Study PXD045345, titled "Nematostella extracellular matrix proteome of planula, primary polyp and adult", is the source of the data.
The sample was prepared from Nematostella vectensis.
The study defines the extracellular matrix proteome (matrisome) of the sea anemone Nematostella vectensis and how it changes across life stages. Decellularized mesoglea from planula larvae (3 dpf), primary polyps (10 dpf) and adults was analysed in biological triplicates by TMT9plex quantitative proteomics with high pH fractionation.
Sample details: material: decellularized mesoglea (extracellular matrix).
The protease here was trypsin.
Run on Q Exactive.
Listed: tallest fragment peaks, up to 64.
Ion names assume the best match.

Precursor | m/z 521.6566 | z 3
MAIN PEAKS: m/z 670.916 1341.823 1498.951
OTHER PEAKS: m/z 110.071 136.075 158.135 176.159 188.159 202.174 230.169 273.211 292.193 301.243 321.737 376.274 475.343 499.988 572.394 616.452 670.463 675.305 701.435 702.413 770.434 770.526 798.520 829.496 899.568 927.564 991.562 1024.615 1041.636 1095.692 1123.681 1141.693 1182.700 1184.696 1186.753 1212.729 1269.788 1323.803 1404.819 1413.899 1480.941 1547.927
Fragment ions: 230.169: intact tag, 376.274: y1+, 475.343: y2+, 572.394: y3+, 670.463: b2-CH4SO+, 701.435: y4+, 798.520: b3-CH4SO+, 829.496: y5+, 927.564: b4-CH4SO+, 991.562: b4+, 1024.615: b5-CH4SO+, 1123.681: b6-CH4SO+, 1186.753: y6+
Rank 1: (+229.16)-M(+15.99)K(+229.16)QEPVK(+229.16), 90%
Mods: a TMT 6/10/11-plex tag on the N-terminus, oxidation on M1, a TMT 6/10/11-plex tag on K2 and a TMT 6/10/11-plex tag on K7
Chemical formula: C61[13C]12H126N13[15N]3O18S
Calculated monoisotopic mass: 1561.9470 Da
Matched intensity: 20%
Bonds covered: 6 of 6
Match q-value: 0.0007
From protein: Uncharacterized protein (NEMVEDRAFT_v1g243859, A7S9Y5)
Stretches of unproven order: none